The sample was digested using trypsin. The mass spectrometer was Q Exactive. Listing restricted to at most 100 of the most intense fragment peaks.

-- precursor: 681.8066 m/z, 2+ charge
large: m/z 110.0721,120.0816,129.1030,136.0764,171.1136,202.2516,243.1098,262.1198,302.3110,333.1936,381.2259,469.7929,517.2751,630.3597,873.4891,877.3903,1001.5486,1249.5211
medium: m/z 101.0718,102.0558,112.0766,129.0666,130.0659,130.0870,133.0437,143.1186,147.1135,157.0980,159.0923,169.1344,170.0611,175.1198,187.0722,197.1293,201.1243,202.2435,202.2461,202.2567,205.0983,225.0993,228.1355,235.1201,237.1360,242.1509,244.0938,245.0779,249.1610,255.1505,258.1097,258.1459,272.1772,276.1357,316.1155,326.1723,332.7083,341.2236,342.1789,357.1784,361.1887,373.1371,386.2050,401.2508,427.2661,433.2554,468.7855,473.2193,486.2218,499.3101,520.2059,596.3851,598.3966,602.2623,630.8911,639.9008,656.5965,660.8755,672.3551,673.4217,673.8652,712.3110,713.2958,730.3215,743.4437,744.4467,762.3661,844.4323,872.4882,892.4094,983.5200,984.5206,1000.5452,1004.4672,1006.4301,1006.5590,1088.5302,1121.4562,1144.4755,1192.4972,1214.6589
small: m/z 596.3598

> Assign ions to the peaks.
243.1098 y2 +HS; 342.1789 y3 +V; 473.2193 y4 +M; 602.2623 y5 +E; 730.3215 y6 +Q; 877.3903 y7 +F; 1006.4301 y8 +E; 1121.4562 y9 +D; 1192.4972 y10 +A; 1249.5211 y11 +G; 171.1136 b2 +IG; 242.1509 b3 +A; 357.1784 b4 +D; 486.2218 b5 +E; 225.0993 y2-18; 712.3110 y6-18; 713.2958 y6-17; 143.1186 a2; 244.0938 GAD internal; 316.1155 ADE internal; 373.1371 GADE internal; 520.2059 DEFQ internal; 101.0718 Q immonium; 102.0558 E immonium; 110.0721 H immonium; 120.0816 F immonium

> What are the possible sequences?
IGADEFQEMVHS [0.99]

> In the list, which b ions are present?
b2, b3, b4 and b5.

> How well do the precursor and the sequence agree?
Calculated m/z 681.8034 implies an error of +4.8 ppm.

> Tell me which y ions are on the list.
y2, y3, y4, y5, y6, y7, y8, y9, y10 and y11.